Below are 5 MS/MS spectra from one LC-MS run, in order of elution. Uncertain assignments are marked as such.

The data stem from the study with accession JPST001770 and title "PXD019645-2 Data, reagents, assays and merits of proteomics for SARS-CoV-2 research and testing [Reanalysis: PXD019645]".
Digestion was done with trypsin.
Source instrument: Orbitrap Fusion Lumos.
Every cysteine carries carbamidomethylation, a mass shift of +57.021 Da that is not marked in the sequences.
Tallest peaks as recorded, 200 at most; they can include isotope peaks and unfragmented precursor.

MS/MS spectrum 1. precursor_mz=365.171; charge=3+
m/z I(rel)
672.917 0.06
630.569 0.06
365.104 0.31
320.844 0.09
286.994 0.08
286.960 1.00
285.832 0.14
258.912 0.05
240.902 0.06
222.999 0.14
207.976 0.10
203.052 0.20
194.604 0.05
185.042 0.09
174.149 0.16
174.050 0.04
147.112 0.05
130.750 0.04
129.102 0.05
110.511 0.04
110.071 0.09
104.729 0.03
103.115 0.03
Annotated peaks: none made
Potential peptides: unidentified

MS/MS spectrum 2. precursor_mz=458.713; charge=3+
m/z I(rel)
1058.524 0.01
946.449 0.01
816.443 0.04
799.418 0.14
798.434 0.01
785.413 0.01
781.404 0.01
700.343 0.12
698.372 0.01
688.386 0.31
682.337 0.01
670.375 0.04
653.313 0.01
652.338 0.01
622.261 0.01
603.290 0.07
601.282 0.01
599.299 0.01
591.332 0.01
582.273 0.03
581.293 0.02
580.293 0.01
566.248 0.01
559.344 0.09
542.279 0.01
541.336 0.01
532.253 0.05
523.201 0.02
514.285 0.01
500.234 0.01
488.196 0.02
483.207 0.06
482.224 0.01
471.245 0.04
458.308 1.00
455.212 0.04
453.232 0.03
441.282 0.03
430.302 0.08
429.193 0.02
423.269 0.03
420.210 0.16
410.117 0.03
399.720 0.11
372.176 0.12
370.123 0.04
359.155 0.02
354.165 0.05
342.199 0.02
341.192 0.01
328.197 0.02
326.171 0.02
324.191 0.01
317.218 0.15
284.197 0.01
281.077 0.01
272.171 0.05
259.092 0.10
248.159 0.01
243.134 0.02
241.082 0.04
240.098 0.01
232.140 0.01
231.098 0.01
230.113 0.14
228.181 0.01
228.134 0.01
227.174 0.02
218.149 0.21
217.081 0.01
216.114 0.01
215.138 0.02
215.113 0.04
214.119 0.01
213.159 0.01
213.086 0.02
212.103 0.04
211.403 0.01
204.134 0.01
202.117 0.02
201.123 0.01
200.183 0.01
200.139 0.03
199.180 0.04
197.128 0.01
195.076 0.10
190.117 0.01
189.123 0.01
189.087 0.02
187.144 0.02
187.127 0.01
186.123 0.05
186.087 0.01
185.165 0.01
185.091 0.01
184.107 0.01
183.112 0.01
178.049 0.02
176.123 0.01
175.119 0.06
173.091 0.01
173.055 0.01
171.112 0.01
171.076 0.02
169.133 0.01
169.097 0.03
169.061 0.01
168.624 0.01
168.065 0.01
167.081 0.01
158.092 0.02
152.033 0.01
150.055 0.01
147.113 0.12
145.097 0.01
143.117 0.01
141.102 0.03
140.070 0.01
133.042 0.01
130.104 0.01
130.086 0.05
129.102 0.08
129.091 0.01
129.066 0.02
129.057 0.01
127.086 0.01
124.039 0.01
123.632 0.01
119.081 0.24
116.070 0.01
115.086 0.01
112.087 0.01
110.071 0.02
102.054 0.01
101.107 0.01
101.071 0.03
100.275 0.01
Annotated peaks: none made
Potential peptides: not identified

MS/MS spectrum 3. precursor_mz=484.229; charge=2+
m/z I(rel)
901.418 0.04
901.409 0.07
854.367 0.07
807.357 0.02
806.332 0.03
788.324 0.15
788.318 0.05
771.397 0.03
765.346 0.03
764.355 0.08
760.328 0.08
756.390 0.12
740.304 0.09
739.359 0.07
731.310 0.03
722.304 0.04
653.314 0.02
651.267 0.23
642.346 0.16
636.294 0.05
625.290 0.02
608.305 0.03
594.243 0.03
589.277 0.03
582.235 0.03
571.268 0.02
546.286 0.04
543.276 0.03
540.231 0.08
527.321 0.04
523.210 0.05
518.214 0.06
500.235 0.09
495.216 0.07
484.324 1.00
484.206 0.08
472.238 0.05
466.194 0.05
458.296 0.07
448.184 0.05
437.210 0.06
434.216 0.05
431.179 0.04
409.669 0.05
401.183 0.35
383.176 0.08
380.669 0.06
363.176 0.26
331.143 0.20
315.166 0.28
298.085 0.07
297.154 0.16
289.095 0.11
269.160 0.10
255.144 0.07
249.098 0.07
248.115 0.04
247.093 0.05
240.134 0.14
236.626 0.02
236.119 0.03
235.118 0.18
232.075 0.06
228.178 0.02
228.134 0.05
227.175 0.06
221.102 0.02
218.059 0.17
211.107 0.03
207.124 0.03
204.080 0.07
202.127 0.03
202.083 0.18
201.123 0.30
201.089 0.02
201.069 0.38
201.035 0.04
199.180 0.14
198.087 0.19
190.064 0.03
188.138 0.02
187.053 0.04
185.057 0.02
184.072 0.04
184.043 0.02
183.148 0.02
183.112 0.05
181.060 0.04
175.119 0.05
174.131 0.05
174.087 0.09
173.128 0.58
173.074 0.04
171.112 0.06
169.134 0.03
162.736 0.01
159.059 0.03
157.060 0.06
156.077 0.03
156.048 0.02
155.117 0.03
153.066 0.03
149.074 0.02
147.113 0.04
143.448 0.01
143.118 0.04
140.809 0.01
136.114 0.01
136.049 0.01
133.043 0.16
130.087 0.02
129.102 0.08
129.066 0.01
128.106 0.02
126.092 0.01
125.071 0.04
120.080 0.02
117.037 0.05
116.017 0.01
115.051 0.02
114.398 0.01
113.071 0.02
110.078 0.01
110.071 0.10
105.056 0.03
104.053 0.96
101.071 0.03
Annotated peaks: none made
Potential peptides: unknown

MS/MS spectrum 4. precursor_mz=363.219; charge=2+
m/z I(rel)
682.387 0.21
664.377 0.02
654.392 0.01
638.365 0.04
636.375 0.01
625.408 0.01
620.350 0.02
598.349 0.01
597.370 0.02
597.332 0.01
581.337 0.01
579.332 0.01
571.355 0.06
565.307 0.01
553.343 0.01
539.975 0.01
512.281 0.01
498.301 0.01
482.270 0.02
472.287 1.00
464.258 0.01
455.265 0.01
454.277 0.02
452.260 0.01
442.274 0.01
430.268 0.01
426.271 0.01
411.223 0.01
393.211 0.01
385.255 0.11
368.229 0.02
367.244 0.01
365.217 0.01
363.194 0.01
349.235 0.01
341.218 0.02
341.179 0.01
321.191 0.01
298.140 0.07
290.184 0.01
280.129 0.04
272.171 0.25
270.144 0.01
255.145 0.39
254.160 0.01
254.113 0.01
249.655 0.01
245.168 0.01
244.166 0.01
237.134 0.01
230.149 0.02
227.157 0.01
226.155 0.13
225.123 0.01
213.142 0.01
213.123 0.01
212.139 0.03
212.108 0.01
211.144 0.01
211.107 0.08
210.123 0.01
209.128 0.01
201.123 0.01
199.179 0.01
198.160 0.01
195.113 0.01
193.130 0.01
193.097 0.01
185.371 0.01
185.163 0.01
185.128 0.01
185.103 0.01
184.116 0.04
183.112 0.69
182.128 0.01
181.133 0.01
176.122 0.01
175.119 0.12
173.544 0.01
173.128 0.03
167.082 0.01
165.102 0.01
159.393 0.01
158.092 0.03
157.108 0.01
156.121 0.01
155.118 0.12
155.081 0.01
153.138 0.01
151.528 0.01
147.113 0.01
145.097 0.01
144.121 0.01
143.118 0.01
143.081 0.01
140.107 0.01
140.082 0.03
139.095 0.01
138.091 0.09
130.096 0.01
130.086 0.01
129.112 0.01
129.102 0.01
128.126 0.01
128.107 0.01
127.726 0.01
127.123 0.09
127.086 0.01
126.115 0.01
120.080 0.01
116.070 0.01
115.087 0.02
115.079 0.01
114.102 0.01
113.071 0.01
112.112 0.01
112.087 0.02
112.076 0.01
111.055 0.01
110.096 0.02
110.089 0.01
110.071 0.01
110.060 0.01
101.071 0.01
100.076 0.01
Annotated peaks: 175.119 (y1 +R), 272.171 (y2 +P), 385.255 (y3 +L), 472.287 (y4 +S), 341.179 (b4), 157.108 (y1-H2O), 158.092 (y1-NH3), 254.160 (y2-H2O), 255.145 (y2-NH3), 367.244 (y3-H2O), 368.229 (y3-NH3), 454.277 (y4-H2O), 455.265 (y4-NH3), 512.281 (y5-NH3), 226.155 (a3), 173.128 (internal SL-CO), 183.112 (internal SL-H2O), 201.123 (internal SL), 211.144 (internal LP), 112.087 (immonium R-NH3), 129.112 (immonium R), 176.122 (y1 M+1), 184.116 (internal SL-H2O M+1), 227.157 (a3 M+1)
Potential peptides:
* PVGSLPR (0.50)
* VPSGLPR (0.05)
More than one peptide fits the precursor and some of the fragments.

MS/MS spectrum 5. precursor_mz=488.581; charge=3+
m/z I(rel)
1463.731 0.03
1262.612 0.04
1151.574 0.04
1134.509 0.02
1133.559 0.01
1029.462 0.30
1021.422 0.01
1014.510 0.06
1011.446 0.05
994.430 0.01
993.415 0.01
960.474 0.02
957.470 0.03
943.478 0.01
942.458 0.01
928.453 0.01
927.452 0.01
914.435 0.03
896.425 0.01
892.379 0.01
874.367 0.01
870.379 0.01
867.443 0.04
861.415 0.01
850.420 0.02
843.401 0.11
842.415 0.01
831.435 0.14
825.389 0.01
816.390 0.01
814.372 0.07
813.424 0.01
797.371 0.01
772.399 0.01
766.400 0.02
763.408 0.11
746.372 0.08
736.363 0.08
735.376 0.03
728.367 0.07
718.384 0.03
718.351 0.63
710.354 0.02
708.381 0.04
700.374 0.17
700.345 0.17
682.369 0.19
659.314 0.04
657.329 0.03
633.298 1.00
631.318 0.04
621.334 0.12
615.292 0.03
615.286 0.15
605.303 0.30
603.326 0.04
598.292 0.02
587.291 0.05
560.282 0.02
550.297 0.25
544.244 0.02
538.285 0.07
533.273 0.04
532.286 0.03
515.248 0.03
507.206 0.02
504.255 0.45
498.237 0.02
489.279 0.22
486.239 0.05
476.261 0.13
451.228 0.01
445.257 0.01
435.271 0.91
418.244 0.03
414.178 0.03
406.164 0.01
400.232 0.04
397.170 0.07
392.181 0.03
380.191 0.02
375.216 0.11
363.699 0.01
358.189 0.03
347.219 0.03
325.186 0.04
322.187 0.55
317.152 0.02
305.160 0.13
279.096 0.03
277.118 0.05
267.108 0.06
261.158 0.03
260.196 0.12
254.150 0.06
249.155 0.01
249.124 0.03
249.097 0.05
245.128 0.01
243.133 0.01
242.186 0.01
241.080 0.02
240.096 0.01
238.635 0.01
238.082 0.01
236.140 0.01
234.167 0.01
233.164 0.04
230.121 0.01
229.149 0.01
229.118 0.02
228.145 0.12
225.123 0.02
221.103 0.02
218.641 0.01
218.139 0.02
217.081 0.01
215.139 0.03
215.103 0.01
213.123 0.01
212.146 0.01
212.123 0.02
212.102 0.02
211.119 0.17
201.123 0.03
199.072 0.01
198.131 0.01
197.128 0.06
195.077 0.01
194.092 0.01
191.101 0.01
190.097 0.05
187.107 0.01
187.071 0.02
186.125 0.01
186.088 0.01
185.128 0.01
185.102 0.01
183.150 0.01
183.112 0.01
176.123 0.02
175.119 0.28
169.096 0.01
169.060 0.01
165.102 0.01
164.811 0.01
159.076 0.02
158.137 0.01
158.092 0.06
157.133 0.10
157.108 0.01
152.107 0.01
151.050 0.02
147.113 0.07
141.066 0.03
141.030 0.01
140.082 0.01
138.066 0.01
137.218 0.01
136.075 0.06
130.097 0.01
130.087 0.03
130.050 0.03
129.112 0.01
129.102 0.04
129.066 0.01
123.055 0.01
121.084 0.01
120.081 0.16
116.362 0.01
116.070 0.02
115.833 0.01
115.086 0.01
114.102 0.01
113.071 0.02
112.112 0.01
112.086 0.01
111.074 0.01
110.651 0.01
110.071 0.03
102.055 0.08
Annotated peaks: none made
Potential peptides: unidentified